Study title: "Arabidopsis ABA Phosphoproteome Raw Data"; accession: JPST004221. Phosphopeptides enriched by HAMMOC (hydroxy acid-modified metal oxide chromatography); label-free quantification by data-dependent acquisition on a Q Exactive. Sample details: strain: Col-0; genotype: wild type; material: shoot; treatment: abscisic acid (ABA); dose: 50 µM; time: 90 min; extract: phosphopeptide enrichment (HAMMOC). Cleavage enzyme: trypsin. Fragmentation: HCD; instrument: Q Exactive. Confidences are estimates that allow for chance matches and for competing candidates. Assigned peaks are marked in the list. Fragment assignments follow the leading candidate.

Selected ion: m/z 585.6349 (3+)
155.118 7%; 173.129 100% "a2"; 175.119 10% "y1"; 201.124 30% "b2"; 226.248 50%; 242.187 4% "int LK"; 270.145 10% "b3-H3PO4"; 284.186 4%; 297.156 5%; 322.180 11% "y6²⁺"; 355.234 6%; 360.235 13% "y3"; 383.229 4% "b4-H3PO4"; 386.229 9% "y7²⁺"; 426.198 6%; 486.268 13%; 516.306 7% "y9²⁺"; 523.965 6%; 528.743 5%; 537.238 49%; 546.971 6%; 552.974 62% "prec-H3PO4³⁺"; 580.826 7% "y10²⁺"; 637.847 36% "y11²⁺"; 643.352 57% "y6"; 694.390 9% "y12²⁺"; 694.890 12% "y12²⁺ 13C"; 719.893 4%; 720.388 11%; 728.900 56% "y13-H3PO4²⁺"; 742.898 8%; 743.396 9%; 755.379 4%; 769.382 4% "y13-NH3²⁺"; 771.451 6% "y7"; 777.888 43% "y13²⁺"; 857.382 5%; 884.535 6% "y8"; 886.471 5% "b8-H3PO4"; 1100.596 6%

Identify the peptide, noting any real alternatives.
SLS[Phospho]INEFLKPADGKR
Reliability: 0.99

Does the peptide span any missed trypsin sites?
Missed cleavage count: 1; located after K14.